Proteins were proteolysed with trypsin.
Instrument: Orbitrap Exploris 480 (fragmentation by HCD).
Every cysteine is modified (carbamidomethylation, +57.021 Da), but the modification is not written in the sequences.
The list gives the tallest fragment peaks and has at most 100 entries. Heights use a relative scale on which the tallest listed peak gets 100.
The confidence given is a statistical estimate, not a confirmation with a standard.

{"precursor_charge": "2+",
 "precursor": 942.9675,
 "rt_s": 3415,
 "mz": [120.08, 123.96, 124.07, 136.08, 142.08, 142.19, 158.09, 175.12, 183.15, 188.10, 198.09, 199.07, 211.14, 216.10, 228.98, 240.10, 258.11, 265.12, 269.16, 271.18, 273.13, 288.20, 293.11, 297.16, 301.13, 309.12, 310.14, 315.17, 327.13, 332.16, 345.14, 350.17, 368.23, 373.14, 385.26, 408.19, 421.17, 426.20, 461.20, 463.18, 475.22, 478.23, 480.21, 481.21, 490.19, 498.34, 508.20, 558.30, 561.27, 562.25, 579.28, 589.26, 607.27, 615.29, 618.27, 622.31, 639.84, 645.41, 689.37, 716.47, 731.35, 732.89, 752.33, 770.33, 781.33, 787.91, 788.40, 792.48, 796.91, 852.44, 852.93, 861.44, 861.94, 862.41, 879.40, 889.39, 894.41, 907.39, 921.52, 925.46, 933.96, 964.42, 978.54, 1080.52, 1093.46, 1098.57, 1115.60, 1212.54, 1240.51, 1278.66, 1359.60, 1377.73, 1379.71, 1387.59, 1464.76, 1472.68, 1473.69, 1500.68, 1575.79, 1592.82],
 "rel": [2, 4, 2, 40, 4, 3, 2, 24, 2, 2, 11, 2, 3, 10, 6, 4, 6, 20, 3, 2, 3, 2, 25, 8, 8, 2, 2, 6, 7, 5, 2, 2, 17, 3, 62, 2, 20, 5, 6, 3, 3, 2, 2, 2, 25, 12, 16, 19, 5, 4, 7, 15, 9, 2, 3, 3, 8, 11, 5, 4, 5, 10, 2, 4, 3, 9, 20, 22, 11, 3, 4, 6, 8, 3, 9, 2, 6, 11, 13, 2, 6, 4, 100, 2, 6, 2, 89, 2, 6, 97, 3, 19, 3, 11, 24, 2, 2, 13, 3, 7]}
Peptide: YEQSVYHGEFFIPLR, 99%
Modified residues: none
Calculated mass: 1883.9206 Da
Matched intensity: 89%
Bonds covered: 14 of 14
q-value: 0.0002
Precursor neutral mass: 1883.920 Da
Stretches of unproven order: none
Peak identities: 120.08 [imm(F)] | 136.08 [imm(Y)] | 158.09 [y1-NH3] | 175.12 [y1] | 183.15 [int(IP-CO)] | 188.10 [int(QS-CO)] | 198.09 [int(QS-H2O)] | 211.14 [int(IP)] | 216.10 [int(QS)] | 240.10 [int(EQ-H2O)] | 258.11 [int(EQ)] | 265.12 [a2] | 271.18 [y2-NH3] | 273.13 [int(YH-CO)] | 288.20 [y2] | 293.11 [b2] | 301.13 [int(YH)] | 327.13 [int(EQS-H2O)] | 332.16 [int(SVY-H2O)] | 345.14 [int(EQS)] | 350.17 [int(SVY)] | 368.23 [y3-NH3] | 385.26 [y3] | 421.17 [b3] | 478.23 [int(QSVY)] | 480.21 [a4] | 481.21 [int(GEFF)] | 490.19 [b4-H2O] | 498.34 [y4] | 508.20 [b4] | 558.30 [y9^2] | 579.28 [a5] | 589.26 [b5-H2O] | 607.27 [b5] | 639.84 [y10^2] | 645.41 [y5] | 689.37 [y11^2] | 732.89 [y12^2] | 752.33 [b6-H2O] | 770.33 [b6] | 787.91 [y13-H2O^2] | 788.40 [y13-NH3^2] | 792.48 [y6] | 796.91 [y13^2] | 852.44 [y14-H2O^2] | 852.93 [y14-NH3^2] | 861.44 [y14^2] | 861.94 [y14^2 13C] | 879.40 [a7] | 889.39 [b7-H2O] | 907.39 [b7] | 921.52 [y7] | 933.96 [parent-H2O^2] | 964.42 [b8] | 978.54 [y8] | 1093.46 [b9] | 1098.57 [y9-NH3] | 1115.60 [y9] | 1278.66 [y10] | 1359.60 [a11] | 1377.73 [y11] | 1387.59 [b11] | 1464.76 [y12] | 1472.68 [a12] | 1473.69 [a12 13C] | 1500.68 [b12] | 1575.79 [y13-NH3] | 1592.82 [y13]